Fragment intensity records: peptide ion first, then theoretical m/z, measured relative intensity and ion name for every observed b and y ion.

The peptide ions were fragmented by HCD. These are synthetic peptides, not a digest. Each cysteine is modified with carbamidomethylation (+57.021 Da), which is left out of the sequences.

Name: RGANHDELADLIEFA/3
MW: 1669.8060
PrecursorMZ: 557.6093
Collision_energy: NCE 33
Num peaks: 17
237.123 14 y2+
326.152 1 b6++
366.166 1 y3+
390.673 6 b7++
447.215 7 b8++
482.733 7 b9++
536.269 1 b5+
540.247 100 b10++
596.789 30 b11++
651.296 1 b6+
653.331 5 b12++
717.852 4 b13++
780.338 1 b7+
893.422 1 b8+
964.460 1 b9+
1079.486 7 b10+
1192.571 4 b11+

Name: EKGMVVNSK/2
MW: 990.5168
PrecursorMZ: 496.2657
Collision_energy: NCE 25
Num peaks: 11
147.113 28 y1+
234.145 11 y2+
258.145 6 b2+
315.166 4 b3+
348.188 17 y3+
431.744 25 y8++
447.256 29 y4+
546.325 25 y5+
677.365 9 y6+
734.387 100 y7+
845.419 2 b8+

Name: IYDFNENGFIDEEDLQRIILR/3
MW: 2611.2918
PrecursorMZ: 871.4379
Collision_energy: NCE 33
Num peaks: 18
175.119 26 y1+
277.155 17 b2+
288.203 7 y2+
392.182 36 b3+
456.311 20 y7++
578.346 9 y9++
642.867 61 y10++
700.381 28 y11++
756.923 21 y12++
830.457 23 y13++
858.968 64 y14++
911.615 14 y7+
915.989 66 y15++
980.510 36 y16++
1037.532 67 y17++
1111.066 43 y18++
1168.579 100 y19++
1250.111 30 y20++

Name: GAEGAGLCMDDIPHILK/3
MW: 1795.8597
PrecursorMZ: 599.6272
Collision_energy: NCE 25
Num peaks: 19
129.066 56 b2+
147.113 25 y1+
258.108 25 b3+
260.197 8 y2+
304.200 10 y5++
315.130 10 b4+
386.167 15 b5+
541.289 12 y9++
607.393 80 y5+
621.305 67 y10++
677.846 11 y11++
706.357 82 y12++
720.477 11 y6+
741.876 29 y13++
770.387 100 y14++
834.908 42 y15++
950.531 29 y8+
1081.571 18 y9+
1241.602 12 y10+

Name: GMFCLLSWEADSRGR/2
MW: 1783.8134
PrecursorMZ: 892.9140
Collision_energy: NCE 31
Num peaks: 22
175.119 14 y1+
189.069 5 b2+
232.140 16 y2+
336.138 5 b3+
475.274 100 y4+
496.168 13 b4+
532.249 3 y9++
588.791 10 y10++
590.300 5 y5+
609.252 18 b5+
645.333 9 y11++
661.338 18 y6+
722.336 15 b6+
725.349 9 y12++
790.380 7 y7+
798.883 20 y13++
809.368 4 b7+
976.460 8 y8+
1063.492 15 y9+
1124.490 4 b9+
1176.576 7 y10+
1310.554 5 b11+

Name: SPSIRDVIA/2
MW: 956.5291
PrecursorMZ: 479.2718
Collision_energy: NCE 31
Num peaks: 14
185.092 20 b2+
203.139 16 y2+
272.124 2 b3+
328.672 26 b6++
378.206 19 b7++
435.756 13 y8++
541.309 3 b5+
573.336 9 y5+
656.336 36 b6+
686.420 10 y6+
755.405 100 b7+
773.452 65 y7+
868.489 12 b8+
870.504 6 y8+

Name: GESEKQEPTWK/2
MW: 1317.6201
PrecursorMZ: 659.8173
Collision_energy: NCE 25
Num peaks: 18
147.113 20 y1+
187.071 17 b2+
274.103 9 b3+
333.192 22 y2+
403.146 10 b4+
434.240 6 y3+
458.748 11 y7++
523.269 7 y8++
531.293 49 y4+
566.785 78 y9++
631.307 9 y10++
659.299 100 b6+
788.342 47 b7+
916.489 20 y7+
986.443 21 b9+
1045.531 4 y8+
1132.563 11 y9+
1172.522 19 b10+

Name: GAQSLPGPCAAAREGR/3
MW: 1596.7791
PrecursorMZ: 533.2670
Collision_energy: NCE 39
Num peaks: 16
129.066 9 b2+
175.119 20 y1+
181.095 3 y3++
232.140 10 y2+
257.124 4 b3+
259.146 3 y4++
344.156 4 b4+
445.717 2 y8++
494.243 13 y9++
522.754 19 y10++
571.280 100 y11++
588.321 2 y5+
627.822 8 y12++
671.338 14 y13++
730.395 2 y7+
735.368 3 y14++

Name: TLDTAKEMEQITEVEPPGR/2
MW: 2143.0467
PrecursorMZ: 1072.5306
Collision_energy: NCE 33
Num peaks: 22
215.139 5 b2+
329.193 5 y3+
330.166 7 b3+
426.246 100 y4+
431.214 5 b4+
502.251 4 b5+
555.289 19 y5+
654.357 6 y6+
759.388 20 b7+
783.400 6 y7+
821.909 10 y14++
884.447 28 y8+
890.429 5 b8+
907.951 5 y16++
997.531 17 y9+
1019.471 5 b9+
1125.590 18 y10+
1147.530 4 b10+
1254.632 13 y11+
1260.614 5 b11+
1385.673 23 y12+
1514.716 26 y13+